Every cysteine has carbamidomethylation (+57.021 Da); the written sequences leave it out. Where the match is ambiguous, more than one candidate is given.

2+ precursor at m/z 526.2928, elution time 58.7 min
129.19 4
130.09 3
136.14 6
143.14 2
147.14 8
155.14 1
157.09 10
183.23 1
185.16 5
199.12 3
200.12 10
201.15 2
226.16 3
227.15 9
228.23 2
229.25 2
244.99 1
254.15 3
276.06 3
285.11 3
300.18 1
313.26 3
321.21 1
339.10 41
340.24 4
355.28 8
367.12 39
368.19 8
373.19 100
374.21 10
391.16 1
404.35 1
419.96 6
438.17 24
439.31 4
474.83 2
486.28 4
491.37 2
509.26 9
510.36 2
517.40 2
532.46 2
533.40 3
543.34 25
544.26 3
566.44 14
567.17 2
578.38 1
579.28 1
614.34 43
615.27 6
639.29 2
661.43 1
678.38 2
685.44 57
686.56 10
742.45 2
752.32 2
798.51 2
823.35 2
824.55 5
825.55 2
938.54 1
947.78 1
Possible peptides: {"(pyro)-QAAIAAGIPEK": "high"}
Error: +0.1 ppm | Intensity explained: 80% | Bonds covered: 8 of 10 | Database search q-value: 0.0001
Identified fragments: y1-18 129.19, y1 147.14, a3 226.16, b3 254.15, y2 276.06, a4 339.10, y3-18 355.28, b4 367.12, b4 isotope 368.19, y3 373.19, y3 isotope 374.21, b5 438.17, b5 isotope 439.31, y4 486.28, b6-18 491.37, b6 509.26, b6 isotope 510.36, y5 543.34, y5 isotope 544.26, b7 566.44, y6 614.34, y6 isotope 615.27, y7 685.44, y7 isotope 686.56

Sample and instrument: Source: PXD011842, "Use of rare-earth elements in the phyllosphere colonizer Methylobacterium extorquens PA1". Source species: Methylorubrum extorquens PA1. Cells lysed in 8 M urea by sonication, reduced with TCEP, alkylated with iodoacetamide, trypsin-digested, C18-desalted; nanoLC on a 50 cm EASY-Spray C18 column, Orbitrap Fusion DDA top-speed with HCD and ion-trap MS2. Sample details: strain: PA1; material: bacterial cells; setting: in planta (Arabidopsis thaliana phyllosphere). Protease for the digest: trypsin. MS/MS on Orbitrap Fusion, fragmentation by HCD. Low-resolution MS/MS; allow 0.5 m/z on fragment masses.